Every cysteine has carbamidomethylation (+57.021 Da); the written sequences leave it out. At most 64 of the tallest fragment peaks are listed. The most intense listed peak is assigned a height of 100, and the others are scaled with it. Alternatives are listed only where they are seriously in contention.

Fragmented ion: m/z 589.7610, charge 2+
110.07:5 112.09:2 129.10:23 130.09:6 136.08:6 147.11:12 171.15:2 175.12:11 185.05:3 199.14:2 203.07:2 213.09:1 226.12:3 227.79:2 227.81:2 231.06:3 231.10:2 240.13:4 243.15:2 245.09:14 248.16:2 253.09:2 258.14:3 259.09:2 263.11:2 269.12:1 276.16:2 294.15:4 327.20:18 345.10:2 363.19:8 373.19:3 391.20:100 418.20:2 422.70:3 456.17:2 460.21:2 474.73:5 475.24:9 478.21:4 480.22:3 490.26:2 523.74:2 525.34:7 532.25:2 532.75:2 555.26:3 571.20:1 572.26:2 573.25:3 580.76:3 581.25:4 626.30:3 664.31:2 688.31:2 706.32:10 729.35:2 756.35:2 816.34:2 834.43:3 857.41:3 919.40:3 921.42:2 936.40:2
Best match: DDNKDIDSEK
Estimated probability: 99%
Not ruled out: n/a
Molecular formula: C46H75N13O23
Mass error: -2.1 ppm
Share of listed intensity explained: 29%
Cleavages seen: 8 of 9
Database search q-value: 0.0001
Protein: Transcription elongation regulator 1 (Tcerg1, Q8CGF7)
Measured neutral mass: 1177.507 Da
Annotated peaks: 129.10 y1-H2O | 130.09 y1-NH3 | 147.11 y1 | 203.07 a2 | 231.06 b2 | 258.14 y2-H2O | 276.16 y2 | 345.10 b3 | 363.19 y3 | 456.17 b4-NH3 | 460.21 y4-H2O | 474.73 y8++ | 478.21 y4 | 523.74 y9-NH3++ | 532.25 y9++ | 571.20 b5-NH3 | 580.76 parent-H2O++ | 581.25 parent-NH3++ | 688.31 y6-H2O | 706.32 y6 | 816.34 b7 | 834.43 y7

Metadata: Taxon: Mus musculus. The study asks how changes in global protein synthesis rates alter protein degradation and dilution rates in mammalian cells. It combines live-cell imaging and modelling with label-free proteomics of mouse fibroblasts (NIH/3T3) and mouse embryonic stem cells (CGR8) treated with cycloheximide or DMSO vehicle. enzyme=trypsin. Instrument: Orbitrap Exploris 480; fragmentation: HCD.